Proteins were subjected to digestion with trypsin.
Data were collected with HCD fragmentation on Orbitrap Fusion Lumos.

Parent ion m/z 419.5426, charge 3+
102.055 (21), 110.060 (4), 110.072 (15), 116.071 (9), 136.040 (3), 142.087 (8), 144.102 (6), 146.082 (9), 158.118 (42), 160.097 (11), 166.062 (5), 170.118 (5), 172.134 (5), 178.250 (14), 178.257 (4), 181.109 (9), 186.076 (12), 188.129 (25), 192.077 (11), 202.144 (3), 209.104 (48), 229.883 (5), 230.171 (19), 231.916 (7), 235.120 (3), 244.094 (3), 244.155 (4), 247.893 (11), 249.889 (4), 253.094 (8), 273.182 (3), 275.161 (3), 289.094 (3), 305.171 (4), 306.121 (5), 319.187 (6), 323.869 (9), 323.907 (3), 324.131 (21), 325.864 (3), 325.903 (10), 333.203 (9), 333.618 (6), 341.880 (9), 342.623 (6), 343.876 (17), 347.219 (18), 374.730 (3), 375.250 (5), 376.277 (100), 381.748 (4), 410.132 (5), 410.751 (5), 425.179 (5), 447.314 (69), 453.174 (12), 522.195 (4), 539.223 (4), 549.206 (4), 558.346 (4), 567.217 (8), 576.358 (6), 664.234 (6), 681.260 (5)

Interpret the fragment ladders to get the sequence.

For the precursor at m/z 419.5426 in charge state 3+, the neutral mass is 1255.606 Da.

y ladder (C-terminus first), start = water + proton (19.018):
y1 376.277: +357.259 = K(+229.16)
y2 447.314: +71.037 = A
y3 576.358: +129.044 = E
What is left from the last y ion to MH+: 680.26 = an unresolved gap

The b ions, taken from the N-terminus, build up from a proton (1.007):
b2 209.104: +208.097 = perhaps A + H (order unknown)
b3 324.131: +115.027 = D
b4 453.174: +129.043 = E
b5 567.217: +114.043 = N
b6 681.260: +114.043 = N
From the last b ion up to MH+ less water: 557.34 = an unresolved gap

So far the sequence reads <gap 208.097>DENNEAK[+229.1629], with masses in place of the unread parts.

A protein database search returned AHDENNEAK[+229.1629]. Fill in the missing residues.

The gap of 208.097 is AH, calculated 208.096.
The peptide's calculated mass is 1255.600 Da.

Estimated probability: 99%
Peak assignments:
ion	m/z
imm. E	102.055
imm. H	110.072
a2	181.109
b2	209.104
cleaved tag	230.171
internal EN	244.094
internal HD	253.094
b3-H2O	306.121
b3	324.131
y1	376.277
a4	425.179
y2	447.314
b4	453.174
a5	539.223
b5-H2O	549.206
y3-H2O	558.346
b5	567.217
y3	576.358
b6-NH3	664.234
b6	681.260